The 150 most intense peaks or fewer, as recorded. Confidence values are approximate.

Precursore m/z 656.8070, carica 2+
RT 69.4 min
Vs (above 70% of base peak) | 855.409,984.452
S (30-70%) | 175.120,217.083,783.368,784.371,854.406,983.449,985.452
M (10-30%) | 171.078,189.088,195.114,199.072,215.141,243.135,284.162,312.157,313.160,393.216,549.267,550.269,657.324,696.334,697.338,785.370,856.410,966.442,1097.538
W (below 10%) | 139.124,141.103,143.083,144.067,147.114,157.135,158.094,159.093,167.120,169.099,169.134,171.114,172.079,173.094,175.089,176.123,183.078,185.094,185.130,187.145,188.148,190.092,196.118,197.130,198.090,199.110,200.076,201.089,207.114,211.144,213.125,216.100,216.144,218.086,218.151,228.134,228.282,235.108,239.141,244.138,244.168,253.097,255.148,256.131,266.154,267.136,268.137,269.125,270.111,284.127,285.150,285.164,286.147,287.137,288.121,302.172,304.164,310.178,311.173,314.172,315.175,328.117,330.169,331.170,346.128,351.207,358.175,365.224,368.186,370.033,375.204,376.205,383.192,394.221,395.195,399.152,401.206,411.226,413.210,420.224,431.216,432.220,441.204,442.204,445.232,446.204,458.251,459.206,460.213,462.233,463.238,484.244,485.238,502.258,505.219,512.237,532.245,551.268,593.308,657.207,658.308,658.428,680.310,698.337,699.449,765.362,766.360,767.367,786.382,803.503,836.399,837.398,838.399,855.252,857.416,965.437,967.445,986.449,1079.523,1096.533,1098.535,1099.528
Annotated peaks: 175.12 = y1 +R | 304.16 = y2 +E | 375.20 = y3 +A | 462.23 = y4 +S | 549.27 = y5 +S | 696.33 = y6 +F | 783.37 = y7 +S | 854.41 = y8 +A | 983.45 = y9 +E | 1096.53 = y10 +I | 217.08 = b2 +N(deam)T | 330.17 = b3 +I | 158.09 = y1-NH3 | 287.14 = y2-NH3 | 358.18 = y3-NH3 | 532.25 = y5-NH3 | 765.36 = y7-H2O | 836.40 = y8-H2O | 965.44 = y9-H2O | 199.07 = b2-H2O | 312.16 = b3-H2O | 441.20 = b4-H2O | 512.24 = b5-H2O | 189.09 = a2 | 302.17 = a3 | 270.11 = int(EAS-H2O) | 288.12 = int(EAS) | 314.17 = int(IEA) | 401.21 = int(IEAS) | 176.12 = y1 iso1 | 190.09 = a2 iso1 | 200.08 = b2-H2O iso1 | 218.09 = b2 iso1 | 313.16 = b3-H2O iso1 | 315.18 = int(IEA) iso1 | 331.17 = b3 iso1 | 376.21 = y3 iso1 | 442.20 = b4-H2O iso1 | 463.24 = y4 iso1 | 550.27 = y5 iso1 | 551.27 = y5 iso2
Hits:
1) N(deam)TIEASFSSAER, 0.99
Mods: deamidation on N1 | Formula: C54H85N15O23 | Precursor error: +3.9 ppm | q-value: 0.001 | Precursor neutral mass: 1311.599 Da

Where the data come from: Species sampled: Bombyx mori. Sample conditions: material: whole animal; time: egg, freshly laid (white); stage: egg. Digestion of the proteins employed trypsin. The mass spectrometer used was Orbitrap Exploris 480, with HCD as the fragmentation method.